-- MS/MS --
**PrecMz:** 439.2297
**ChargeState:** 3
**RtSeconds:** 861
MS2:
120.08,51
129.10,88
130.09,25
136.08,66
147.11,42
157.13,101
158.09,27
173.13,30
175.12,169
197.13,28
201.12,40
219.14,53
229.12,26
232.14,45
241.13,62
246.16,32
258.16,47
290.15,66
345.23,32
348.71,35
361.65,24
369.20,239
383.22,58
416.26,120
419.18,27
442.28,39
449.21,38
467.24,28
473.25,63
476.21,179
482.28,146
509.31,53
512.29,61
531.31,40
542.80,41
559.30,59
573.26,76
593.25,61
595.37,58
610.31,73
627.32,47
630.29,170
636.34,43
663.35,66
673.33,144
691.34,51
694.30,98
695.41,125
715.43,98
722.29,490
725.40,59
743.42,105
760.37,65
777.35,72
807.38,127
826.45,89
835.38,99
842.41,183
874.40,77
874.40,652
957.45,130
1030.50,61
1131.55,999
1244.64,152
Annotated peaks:
175.12  y1 +R
290.15  y2 +D
419.18  y3 +E
476.21  y4 +G
573.26  y5 +P
630.29  y6 +G
777.35  y7 +F
874.40  y8 +P
1030.50  y9 +R
1131.55  y10 +T
1244.64  y11 +L
442.28  b4
743.42  b7 +PFG
158.09  y1-NH3
725.40  b7-H2O
157.13  a2
715.43  a7
258.16  internal TR
120.08  imm F
Shortlist:
  ALTRPFGPGEDR (high, 99%)
Molecular formula: C57H90N18O18
Monoisotopic mass: 1314.6680 Da
Bond coverage: 11 of 11
Probable co-eluting peptide: FREC[Carbamidomethyl]ELIHGR/3 at m/z 439.56, with y2 232.14, y3 369.20, y4 482.28, b4 593.25, y5 595.37, b5 722.29, b6 835.38

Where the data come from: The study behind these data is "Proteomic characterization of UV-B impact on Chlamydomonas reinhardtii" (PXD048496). Derived from Chlamydomonas reinhardtii. Recorded for this sample: material: cells, membrane-enriched pellet; treatment: control (UV-B blocked); time: 16 h; medium: High Salt Medium. Protease: trypsin. Instrument of acquisition: Q Exactive HF.